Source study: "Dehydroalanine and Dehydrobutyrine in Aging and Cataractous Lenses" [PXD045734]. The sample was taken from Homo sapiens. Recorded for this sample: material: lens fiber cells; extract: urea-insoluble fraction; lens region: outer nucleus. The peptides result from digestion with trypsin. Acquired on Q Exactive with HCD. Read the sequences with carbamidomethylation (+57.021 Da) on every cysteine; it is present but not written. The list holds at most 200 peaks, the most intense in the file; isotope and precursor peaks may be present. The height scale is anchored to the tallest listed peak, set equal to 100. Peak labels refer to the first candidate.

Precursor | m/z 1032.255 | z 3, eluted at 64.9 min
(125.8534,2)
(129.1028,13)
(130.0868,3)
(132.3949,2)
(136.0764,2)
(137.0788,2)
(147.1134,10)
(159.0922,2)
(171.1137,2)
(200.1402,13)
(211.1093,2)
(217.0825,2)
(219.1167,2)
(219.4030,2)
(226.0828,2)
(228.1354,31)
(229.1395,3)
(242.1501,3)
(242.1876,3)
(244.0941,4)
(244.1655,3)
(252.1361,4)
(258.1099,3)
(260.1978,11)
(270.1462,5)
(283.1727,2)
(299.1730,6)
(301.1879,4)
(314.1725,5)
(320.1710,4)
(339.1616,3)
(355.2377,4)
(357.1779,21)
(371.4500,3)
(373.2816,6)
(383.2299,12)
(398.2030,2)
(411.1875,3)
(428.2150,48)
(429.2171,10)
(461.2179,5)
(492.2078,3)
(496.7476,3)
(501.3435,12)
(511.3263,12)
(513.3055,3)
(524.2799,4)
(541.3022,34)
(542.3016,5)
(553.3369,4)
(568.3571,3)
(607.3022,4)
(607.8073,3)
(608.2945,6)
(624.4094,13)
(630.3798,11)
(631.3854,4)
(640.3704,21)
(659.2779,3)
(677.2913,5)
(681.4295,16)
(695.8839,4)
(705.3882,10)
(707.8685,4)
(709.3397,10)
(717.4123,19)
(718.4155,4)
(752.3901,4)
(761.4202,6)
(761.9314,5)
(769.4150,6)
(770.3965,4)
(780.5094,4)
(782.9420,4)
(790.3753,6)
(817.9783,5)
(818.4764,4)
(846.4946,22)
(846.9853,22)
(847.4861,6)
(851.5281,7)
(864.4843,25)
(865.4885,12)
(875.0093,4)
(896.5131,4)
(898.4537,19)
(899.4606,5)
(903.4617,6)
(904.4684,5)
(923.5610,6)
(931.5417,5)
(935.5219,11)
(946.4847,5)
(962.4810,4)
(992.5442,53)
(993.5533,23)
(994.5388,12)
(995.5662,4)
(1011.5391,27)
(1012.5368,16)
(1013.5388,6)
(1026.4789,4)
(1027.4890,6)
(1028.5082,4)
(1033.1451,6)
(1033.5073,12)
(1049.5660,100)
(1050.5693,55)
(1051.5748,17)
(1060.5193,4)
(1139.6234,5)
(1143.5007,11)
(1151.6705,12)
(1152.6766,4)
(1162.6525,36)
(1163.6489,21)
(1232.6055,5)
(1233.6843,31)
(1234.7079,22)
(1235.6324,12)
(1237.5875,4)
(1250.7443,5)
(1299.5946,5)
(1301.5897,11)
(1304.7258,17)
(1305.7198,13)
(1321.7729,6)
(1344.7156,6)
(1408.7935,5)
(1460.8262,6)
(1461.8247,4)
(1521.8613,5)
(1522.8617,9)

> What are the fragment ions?
147.11 is y(1), 260.20 is y(2), 373.28 is y(3), 501.34 is y(4), 630.38 is y(5), 717.41 is y(6), 864.48 is y(7), 935.52 is y(8), 992.54 is y(9), 1049.57 is y(10), 1162.65 is y(11), 1233.68 is y(12), 1304.73 is y(13), 1460.83 is y(15), 228.14 is b(2), 357.18 is b(3), 428.22 is b(4), 541.30 is b(5), 640.37 is b(6), 769.42 is b(7), 898.45 is b(8), 1011.54 is b(9), 1139.62 is b(10), 1408.79 is b(13), 1521.86 is b(14), 817.98 is b(15)^2+, 846.49 is b(16)^2+, 931.54 is b(18)^2+, 129.10 is y(1)-H2O, 130.09 is y(1)-NH3, 242.19 is y(2)-H2O, 211.11 is b(2)-NH3, 411.19 is b(4)-NH3, 524.28 is b(5)-NH3, 752.39 is b(7)-NH3, 695.88 is b(13)-H2O^2+, 200.14 is a(2), 513.31 is a(5), 171.11 is int. IG, 217.08 is int. SE, 242.15 is int. QI, 252.14 is int. PTA-H2O, 258.11 is int. EQ, 270.15 is int. PTA, 299.17 is int. GVAA, 314.17 is int. LEA, 355.24 is int. QIL, 383.23 is int. PTAL, 492.21 is int. FSEQ, 553.34 is int. PTALIG, 229.14 is b(2) M+1, 429.22 is b(4) M+1, 542.30 is b(5) M+1, 631.39 is y(5) M+1, 718.42 is y(6) M+1, 818.48 is b(15)^2+ M+1, 865.49 is y(7) M+1, 899.46 is b(8) M+1, 993.55 is y(9) M+1, 1012.54 is b(9) M+1, 1013.54 is b(9) M+2, 1050.57 is y(10) M+1, 1051.57 is y(10) M+2, 1163.65 is y(11) M+1, 1305.72 is y(13) M+1, 1461.82 is y(15) M+1, 1522.86 is b(14) M+1

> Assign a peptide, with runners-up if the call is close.
NLEAIVQ[+0.9840]EIKPTALIGVAAIGGAFSEQILK (prob. 0.99)

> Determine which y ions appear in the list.
y1, y2, y3, y4, y5, y6, y7, y8, y9, y10, y11, y12, y13 and y15.

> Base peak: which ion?
The signal at m/z 1049.5660 corresponds to y(10), namely the last 10 residues (GGAFSEQILK), charge 1+.

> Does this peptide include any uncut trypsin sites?
None.

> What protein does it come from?
NADP-dependent malic enzyme (ME1, P48163), residues 363 to 392.